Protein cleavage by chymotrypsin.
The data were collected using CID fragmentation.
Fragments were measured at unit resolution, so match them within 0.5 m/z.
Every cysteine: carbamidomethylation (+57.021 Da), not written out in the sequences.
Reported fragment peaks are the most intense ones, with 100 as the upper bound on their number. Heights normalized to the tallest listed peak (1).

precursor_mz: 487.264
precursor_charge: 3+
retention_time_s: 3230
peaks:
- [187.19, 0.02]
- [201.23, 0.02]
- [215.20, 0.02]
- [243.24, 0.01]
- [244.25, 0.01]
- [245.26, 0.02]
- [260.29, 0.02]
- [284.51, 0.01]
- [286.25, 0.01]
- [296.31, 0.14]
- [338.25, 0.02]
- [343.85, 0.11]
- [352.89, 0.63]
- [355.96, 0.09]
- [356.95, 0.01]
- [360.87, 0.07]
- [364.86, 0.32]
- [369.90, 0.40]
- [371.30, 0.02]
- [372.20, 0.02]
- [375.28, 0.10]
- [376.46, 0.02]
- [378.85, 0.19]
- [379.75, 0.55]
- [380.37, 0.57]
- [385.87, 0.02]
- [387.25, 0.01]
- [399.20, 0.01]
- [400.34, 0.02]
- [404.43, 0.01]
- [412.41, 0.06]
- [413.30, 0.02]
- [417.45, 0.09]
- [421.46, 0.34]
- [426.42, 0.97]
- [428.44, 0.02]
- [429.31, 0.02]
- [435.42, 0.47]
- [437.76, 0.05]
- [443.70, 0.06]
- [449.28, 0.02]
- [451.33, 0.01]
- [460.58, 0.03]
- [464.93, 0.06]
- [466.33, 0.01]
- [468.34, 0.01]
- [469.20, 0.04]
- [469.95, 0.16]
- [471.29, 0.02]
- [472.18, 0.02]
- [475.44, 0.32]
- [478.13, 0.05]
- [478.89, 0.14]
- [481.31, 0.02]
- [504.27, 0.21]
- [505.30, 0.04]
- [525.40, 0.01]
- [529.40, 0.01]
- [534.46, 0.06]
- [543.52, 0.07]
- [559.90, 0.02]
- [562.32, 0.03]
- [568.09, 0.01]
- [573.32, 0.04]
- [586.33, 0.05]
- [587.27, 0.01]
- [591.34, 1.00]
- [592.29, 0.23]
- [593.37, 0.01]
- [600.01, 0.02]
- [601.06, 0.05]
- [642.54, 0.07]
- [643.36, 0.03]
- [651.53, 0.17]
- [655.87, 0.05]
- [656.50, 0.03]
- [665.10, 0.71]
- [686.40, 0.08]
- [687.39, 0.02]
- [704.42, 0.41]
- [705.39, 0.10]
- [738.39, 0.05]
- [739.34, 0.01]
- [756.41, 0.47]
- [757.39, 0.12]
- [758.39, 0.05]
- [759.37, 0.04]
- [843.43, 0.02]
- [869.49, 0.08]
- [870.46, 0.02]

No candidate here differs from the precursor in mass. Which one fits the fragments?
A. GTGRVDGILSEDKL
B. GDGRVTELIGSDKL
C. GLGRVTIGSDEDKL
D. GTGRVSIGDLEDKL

Answer: A
Matched b and y ions per candidate: 21 for A, 10 for B, 8 for C and 13 for D.

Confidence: 0.99
Explained peaks: y5 at 591.34, b9-H2O++ at 426.42, b13++ at 665.10, y6++ at 352.89, b8 at 756.41, b9++ at 435.42, y6 at 704.42, b8-H2O++ at 369.90, y5 isotope at 592.29, y4 at 504.27, b8++ at 378.85, y12++ at 651.53, b10-H2O++ at 469.95, b10++ at 478.89, y5++ at 296.31, b8 isotope at 757.39, y6 isotope at 705.39, y3 at 375.28, b9 at 869.49, y6-H2O at 686.40, y8++ at 437.76, b6 at 586.33, b8-H2O at 738.39, y5-H2O at 573.32, y4 isotope at 505.30, y3 isotope at 376.46, b9 isotope at 870.46, b5 at 471.29, b8-H2O isotope at 739.34, b6 isotope at 587.27